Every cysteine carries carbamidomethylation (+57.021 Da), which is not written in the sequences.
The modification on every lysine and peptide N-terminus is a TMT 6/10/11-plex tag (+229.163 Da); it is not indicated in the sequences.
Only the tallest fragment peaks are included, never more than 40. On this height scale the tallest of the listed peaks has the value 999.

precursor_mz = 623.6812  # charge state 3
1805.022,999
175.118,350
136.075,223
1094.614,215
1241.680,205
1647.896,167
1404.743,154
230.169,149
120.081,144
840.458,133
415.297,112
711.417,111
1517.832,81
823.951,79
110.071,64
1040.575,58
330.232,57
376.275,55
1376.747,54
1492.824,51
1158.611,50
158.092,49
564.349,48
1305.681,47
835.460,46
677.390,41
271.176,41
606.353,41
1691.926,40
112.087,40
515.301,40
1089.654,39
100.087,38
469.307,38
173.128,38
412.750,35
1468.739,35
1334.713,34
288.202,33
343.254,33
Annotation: 175.118 -> y1, 288.202 -> y2, 564.349 -> y4, 711.417 -> y5, 840.458 -> y6, 1040.575 -> y8, 1492.824 -> y13, 1158.611 -> b9, 1305.681 -> b10, 1468.739 -> b11, 158.092 -> y1-NH3, 271.176 -> y2-NH3, 469.307 -> b2-CH4SO, 1094.614 -> b9-CH4SO, 1241.680 -> b10-CH4SO, 1404.743 -> b11-CH4SO, 1517.832 -> b12-CH4SO, 112.087 -> R-NH3 immonium, 120.081 -> F immonium, 136.075 -> Y immonium, 230.169 -> whole tag
Putative peptide: M[+15.9949]RPGAASIEFYLLR
Assignment confidence: uncertain, 50%
Also possible: M[+15.9949]RPGAASLEFYLLR (uncertain, 50%)
These differ only by I and L, which have the same mass.
Precursor neutral mass: 1868.022 Da

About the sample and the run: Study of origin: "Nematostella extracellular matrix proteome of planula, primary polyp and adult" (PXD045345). Organism(s): Nematostella vectensis. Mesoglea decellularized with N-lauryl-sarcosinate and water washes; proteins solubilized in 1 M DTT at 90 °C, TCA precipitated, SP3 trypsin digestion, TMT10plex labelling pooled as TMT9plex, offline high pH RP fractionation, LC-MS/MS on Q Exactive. The sample: material: decellularized mesoglea (extracellular matrix). The enzyme used for digestion was trypsin. Mass spectrometer used: Q Exactive.